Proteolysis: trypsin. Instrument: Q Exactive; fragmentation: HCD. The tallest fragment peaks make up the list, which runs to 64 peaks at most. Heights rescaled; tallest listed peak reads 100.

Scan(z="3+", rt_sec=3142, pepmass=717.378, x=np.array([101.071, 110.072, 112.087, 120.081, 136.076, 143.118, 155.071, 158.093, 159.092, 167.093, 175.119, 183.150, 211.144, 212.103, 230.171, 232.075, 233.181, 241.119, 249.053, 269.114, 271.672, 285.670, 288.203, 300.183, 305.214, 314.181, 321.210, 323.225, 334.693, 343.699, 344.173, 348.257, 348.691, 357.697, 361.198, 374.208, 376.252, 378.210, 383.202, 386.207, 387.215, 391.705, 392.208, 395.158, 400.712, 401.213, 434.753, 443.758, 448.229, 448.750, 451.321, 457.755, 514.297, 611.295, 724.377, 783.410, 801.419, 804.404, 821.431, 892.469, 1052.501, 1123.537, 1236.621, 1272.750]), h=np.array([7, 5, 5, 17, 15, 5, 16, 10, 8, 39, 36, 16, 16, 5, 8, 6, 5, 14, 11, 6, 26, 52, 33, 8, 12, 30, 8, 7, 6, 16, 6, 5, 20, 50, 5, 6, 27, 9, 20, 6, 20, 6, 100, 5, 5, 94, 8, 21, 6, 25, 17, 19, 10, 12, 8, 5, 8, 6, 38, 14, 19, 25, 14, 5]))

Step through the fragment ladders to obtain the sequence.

Precursor neutral mass is 2149.112 Da (m/z 717.378, charge state 3+).

In the y series, reading runs from the C-terminus and begins at water plus a proton (19.018):
y1 175.119: +156.101 = R
y2 361.198: +186.079 = W
y3 448.229: +87.031 = S
y4 611.295: +163.066 = Y
y5 724.377: +113.082 = L/I
y6 821.431: +97.054 = P
y7 892.469: +71.038 = A
y8 1052.501: +160.032 = C(+57.02)
y9 1123.537: +71.036 = A
y10 1236.621: +113.084 = L/I
Last y -> MH+ (whole peptide): 913.50 = an unassigned stretch

In the b series, reading runs from the N-terminus and begins at a proton (1.007):
b1 376.252: +375.245 = A with the terminal +304.21
b? 801.419: +425.167 = an unassigned stretch

Given the precursor mass, the b ion at 801.419 and the y ion at 1236.621 break bonds that are 113.09 apart: L/I

From these steps alone: (+304.21)-A[425.167 Da]LLAC(+57.02)APLYSWR. Any L could be I.

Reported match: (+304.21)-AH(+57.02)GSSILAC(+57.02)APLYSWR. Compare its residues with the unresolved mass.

The gap of 425.167 is H(+57.02)GSS, calculated 425.166.
The whole peptide comes to 2149.106 Da, against 2149.112 measured.

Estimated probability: 90%
Interpreted peaks: y1+ +R 175.12 | y2+ +W 361.20 | y3+ +S 448.23 | y4+ +Y 611.30 | y5+ +L 724.38 | y6+ +P 821.43 | y7+ +A 892.47 | y8+ +C(+57.02) 1052.50 | y9+ +A 1123.54 | y10+ +L 1236.62 | b1+ +(+304.21)-A 376.25 | b2++ +H(+57.02) 285.67 | b3++ +G 314.18 | b4++ +S 357.70 | b5+ +S 801.42 | b5++ 401.21 | b6++ +I 457.76 | b7++ +L 514.30 | y1-NH3+ 158.09 | y2-NH3+ 344.17 | y6-NH3+ 804.40 | b4-H2O++ 348.69 | b5-H2O+ 783.41 | b5-H2O++ 392.21 | b6-H2O++ 448.75 | a1+ 348.26 | int. PL-CO 183.15 | int. PL 211.14 | int. AC(+57.02) 232.08 | int. PLY 374.21 | immonium H 110.07 | immonium R-NH3 112.09 | immonium Y 136.08 | immonium W 159.09 | intact tag 305.21